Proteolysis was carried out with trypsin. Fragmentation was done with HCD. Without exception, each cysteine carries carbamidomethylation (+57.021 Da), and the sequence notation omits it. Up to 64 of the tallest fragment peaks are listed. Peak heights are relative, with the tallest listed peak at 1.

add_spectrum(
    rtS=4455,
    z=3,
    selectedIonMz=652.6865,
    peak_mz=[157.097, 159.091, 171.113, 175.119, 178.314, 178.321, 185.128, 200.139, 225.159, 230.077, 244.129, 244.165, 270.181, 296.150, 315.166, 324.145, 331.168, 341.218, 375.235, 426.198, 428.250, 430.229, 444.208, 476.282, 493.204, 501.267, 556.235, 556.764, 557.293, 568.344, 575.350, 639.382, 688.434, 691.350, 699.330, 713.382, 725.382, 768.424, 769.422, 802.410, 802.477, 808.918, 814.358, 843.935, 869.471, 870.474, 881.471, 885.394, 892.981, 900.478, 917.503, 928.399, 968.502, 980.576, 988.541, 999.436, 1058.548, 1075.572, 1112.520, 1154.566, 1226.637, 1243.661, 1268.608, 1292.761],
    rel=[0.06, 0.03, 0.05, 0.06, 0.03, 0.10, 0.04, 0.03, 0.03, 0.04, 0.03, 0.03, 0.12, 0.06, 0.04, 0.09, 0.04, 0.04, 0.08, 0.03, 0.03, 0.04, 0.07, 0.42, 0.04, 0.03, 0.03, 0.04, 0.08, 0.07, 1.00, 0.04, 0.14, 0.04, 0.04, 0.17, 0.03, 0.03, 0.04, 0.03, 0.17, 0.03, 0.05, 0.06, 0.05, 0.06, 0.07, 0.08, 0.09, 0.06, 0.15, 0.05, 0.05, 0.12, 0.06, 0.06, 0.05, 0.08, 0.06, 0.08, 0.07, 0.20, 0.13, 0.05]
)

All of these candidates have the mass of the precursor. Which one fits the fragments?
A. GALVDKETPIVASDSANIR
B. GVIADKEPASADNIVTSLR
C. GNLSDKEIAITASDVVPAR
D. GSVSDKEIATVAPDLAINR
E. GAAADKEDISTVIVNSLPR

Answer: B
b and y ions that find a matching peak: 4 for A, 21 for B, 2 for C, 3 for D and 1 for E.

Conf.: near certain, 99%
Assigned peaks:
175.119 → y1
375.235 → y3
476.282 → y4
575.350 → y5
688.434 → y6
802.477 → y7
917.503 → y8
988.541 → y9
1075.572 → y10
1243.661 → y12
843.935 → y16^2
900.478 → y17^2
157.097 → b2
270.181 → b3
341.218 → b4
713.382 → b7
881.471 → b9
968.502 → b10
1154.566 → b12
1268.608 → b13
691.350 → b14^2
1058.548 → y10-NH3
1226.637 → y12-NH3
185.128 → IA internal
230.077 → DN internal
244.129 → DK internal
315.166 → ADK internal
428.250 → IADK internal
444.208 → ADKE internal
556.235 → PASADN internal